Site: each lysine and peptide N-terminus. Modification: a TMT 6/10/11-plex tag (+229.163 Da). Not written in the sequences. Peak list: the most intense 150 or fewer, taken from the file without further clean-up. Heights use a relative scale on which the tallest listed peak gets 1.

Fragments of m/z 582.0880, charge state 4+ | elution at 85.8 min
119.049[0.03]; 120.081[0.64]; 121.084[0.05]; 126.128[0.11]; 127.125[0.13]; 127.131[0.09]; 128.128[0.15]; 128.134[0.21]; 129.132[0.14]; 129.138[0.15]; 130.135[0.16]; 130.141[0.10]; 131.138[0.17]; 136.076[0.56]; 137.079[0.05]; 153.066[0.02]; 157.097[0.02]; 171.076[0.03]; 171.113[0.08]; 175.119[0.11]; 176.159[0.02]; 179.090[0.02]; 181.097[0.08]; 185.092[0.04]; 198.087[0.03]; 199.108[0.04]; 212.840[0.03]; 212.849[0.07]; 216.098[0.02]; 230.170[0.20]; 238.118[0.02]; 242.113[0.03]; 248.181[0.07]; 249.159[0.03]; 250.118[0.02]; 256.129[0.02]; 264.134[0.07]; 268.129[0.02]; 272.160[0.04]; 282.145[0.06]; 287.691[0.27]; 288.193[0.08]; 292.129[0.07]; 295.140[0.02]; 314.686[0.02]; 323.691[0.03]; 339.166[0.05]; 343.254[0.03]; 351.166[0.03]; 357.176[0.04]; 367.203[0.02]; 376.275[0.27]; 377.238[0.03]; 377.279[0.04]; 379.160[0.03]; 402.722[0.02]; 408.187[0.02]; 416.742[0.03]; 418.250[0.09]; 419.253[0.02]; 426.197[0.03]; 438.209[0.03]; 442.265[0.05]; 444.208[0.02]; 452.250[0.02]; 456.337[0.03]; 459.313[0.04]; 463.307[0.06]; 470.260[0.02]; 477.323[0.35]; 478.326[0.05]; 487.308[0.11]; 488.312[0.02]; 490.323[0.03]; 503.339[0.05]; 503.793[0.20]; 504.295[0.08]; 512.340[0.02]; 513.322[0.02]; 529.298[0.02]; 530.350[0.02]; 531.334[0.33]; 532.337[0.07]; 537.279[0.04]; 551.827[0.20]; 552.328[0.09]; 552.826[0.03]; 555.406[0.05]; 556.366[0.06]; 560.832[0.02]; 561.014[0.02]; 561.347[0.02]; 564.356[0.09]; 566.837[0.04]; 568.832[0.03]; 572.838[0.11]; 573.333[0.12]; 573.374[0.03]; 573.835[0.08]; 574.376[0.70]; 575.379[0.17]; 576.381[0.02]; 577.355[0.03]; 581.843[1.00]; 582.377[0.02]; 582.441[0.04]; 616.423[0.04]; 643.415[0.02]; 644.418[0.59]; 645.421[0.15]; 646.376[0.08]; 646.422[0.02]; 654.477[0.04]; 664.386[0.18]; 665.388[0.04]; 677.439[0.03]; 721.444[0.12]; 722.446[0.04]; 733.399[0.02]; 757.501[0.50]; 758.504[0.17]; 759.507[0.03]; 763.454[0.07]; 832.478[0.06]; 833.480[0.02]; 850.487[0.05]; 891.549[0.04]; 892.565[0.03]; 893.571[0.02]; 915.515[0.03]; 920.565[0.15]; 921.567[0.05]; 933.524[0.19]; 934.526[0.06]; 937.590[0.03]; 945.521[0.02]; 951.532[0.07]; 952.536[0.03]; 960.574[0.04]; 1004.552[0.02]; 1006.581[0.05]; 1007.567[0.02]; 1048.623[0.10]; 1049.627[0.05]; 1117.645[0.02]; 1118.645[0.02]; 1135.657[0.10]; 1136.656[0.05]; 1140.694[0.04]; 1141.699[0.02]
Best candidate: STLLLYQSPTTGLFPTK
Match confidence: very strong, 99%
Mods: only the fixed ones
Formula: C103[13C]8H179N21[15N]2O30
Error: -7.2 ppm
Matched intensity: 63%
Bonds covered: 12 of 16
Fragment annotation:
immonium F 120.081
immonium F+i 121.084
reporter ion 126.128
reporter ion 127.125
reporter ion 127.131
reporter ion 128.128
reporter ion 128.134
reporter ion 129.132
reporter ion 129.138
reporter ion 130.135
reporter ion 130.141
reporter ion 131.138
immonium Y 136.076
immonium Y+i 137.079
internal SP-CO 157.097
internal GL 171.113
internal PT-H2O 181.097
internal SP 185.092
internal QS-H2O 198.087
internal PT 199.108
internal QS 216.098
cleaved tag 230.170
internal YQ-CO 264.134
internal TGL 272.160
y3(2+) 287.691
y3(2+)+i 288.193
internal YQ 292.129
internal PTTG 357.176
y1 376.275
y1+i 377.279
internal YQS 379.160
b2 418.250
b2+i 419.253
y2-H2O 459.313
internal PTTGL 470.260
y2 477.323
y2+i 478.326
a3 503.339
b3-H2O 513.322
b3 531.334
b3+i 532.337
y3-H2O 556.366
y3 574.376
y3+i 575.379
y3+2i 576.381
a4 616.423
b4 644.418
b4+i 645.421
b4+2i 646.422
y4 721.444
y4+i 722.446
b5 757.501
b5+i 758.504
b5+2i 759.507
y6 891.549
a6 892.565
a6+i 893.571
b6 920.565
b6+i 921.567
b7 1048.623
b7+i 1049.627
b8-H2O 1117.645
b8-H2O+i 1118.645
b8 1135.657
b8+i 1136.656

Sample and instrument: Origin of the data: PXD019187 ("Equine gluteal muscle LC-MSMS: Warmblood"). The biological material was derived from Equus caballus. Sample details: strain: Warmblood; material: gluteus medius muscle; mixed groups: myofibrillar myopathy and control horses in one TMT10 set; extract: RIPA buffer protein extract, tryptic peptides. For digestion, trypsin was used. Instrument for these spectra: Q Exactive HF.